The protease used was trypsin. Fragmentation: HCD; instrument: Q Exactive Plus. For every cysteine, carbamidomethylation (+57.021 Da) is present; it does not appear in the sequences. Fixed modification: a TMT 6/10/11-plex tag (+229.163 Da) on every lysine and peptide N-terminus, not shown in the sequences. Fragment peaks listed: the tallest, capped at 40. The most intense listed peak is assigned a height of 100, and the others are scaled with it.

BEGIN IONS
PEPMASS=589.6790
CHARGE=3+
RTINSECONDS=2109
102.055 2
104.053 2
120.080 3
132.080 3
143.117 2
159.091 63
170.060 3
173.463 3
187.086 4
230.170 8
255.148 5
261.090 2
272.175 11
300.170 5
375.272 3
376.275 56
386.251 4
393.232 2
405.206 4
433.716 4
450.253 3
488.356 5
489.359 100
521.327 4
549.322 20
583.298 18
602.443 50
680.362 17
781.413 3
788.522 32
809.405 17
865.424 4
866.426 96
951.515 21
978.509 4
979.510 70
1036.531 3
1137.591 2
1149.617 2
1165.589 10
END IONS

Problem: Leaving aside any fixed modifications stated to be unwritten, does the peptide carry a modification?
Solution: Nope.

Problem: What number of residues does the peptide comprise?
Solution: Residues: 11.

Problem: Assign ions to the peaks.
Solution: [(102.055, "immonium E"), (104.053, "immonium M"), (159.091, "immonium W"), (230.170, "intact tag"), (261.090, "int ME"), (272.175, "int IW-28"), (300.170, "int IW"), (376.275, "y1"), (386.251, "y4-17^2"), (393.232, "b1"), (450.253, "b2"), (489.359, "y2"), (521.327, "a3"), (549.322, "b3"), (602.443, "y3"), (680.362, "b4"), (781.413, "a5"), (788.522, "y4"), (809.405, "b5"), (866.426, "b6"), (951.515, "a7"), (979.510, "b7"), (1137.591, "a8"), (1165.589, "b8")]

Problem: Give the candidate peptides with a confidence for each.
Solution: YGVMEGIWLLK
How sure: very high

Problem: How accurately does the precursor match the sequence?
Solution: By calculation the m/z is 589.6808, which means an error of -3.1 ppm.

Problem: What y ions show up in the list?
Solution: y1, y2, y3 and y4.

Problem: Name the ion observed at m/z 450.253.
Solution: m/z 450.253 corresponds to b2, i.e. the first 2 residues (YG), charge 1+.

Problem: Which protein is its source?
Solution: Dioxygenase-like protein (CTHT_0012010, G0S117, Chaetomium thermophilum), residues 279 to 289.